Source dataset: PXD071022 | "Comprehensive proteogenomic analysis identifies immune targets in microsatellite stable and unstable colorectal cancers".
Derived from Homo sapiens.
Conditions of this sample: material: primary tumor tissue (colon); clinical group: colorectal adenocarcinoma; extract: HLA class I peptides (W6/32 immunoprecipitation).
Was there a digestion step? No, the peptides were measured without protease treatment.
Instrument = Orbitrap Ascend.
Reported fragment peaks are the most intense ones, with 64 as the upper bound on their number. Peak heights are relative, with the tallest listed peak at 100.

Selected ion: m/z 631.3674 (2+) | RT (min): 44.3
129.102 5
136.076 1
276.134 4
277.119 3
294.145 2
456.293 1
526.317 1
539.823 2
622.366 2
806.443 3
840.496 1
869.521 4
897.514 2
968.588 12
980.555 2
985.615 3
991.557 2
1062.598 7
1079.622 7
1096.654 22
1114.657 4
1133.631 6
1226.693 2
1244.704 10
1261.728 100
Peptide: KAAGKGKLDVQF [99%]
Modifications: none
Formula: C57H96N16O16
Monoisotopic mass: 1260.7190 Da
Precursor error: +1.0 ppm
Backbone bonds with an ion: 7 of 11
Organism: Homo sapiens
Observed mass: 1260.720 Da
Assigned peaks:
276.13 → y2-18
277.12 → y2-17
294.15 → y2
456.29 → b5
539.82 → b11-18(2+)
622.37 → prec-18(2+)
806.44 → y7
869.52 → b9
968.59 → b10
991.56 → y9
1062.60 → y10
1079.62 → b11-17
1096.65 → b11
1133.63 → y11
1261.73 → prec